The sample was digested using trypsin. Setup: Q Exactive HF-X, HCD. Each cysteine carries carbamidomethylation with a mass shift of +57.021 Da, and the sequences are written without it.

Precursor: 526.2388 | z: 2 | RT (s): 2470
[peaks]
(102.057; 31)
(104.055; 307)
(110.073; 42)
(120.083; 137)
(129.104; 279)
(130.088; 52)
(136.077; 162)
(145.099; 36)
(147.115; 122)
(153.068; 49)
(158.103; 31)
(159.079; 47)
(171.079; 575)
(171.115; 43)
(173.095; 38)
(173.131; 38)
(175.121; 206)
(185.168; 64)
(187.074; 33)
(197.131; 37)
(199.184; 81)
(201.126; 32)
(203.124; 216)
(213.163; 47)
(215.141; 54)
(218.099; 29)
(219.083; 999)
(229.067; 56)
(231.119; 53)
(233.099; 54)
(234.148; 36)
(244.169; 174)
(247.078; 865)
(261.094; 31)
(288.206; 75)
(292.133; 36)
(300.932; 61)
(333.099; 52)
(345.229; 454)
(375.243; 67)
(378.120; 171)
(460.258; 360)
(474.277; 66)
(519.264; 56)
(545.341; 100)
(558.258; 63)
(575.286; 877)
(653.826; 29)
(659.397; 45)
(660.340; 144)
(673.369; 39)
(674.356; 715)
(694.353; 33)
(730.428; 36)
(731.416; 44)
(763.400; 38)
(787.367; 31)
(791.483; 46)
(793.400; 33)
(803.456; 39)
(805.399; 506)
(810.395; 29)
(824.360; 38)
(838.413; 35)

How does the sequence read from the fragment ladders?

Neutral mass 1050.463 Da (precursor m/z 526.2388, 2+).

y ions read from the C-terminal end; the starting point is water plus a proton (19.018):
y1 175.121: +156.103 = R
y2 288.206: +113.085 = L/I
y3 345.229: +57.023 = G
y4 460.258: +115.029 = D
y5 575.286: +115.028 = tentatively D
y6 674.356: +99.070 = V
y7 805.399: +131.043 = M
Last y ion to MH+: 246.07 = a gap, perhaps D + M

We read the b series from the N-terminus, starting from a proton (1.007):
b2 247.078: +246.071 = a gap, perhaps D + M
b3 378.120: +131.042 = M

From these steps alone: [gap 246.071]MV[gap 115.028]DGLR. Leu and Ile weigh the same, so both are written L.

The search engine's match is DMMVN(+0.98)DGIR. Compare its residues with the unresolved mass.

246.071 = DM (calculated 246.067)
115.028 = N(+0.98) (calculated 115.027)
The peptide's calculated mass is 1050.447 Da.

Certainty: 0.99
Peak assignments:
immonium M: 104.055
internal GI: 171.115
y1+: 175.121
internal MV-CO: 203.124
a2+: 219.083
b2-H2O+: 229.067
internal MV: 231.119
b2+: 247.078
y2+: 288.206
y3+: 345.229
b3+: 378.120
y4+: 460.258
y5-NH3+: 558.258
y5+: 575.286
y6+: 674.356
y7+: 805.399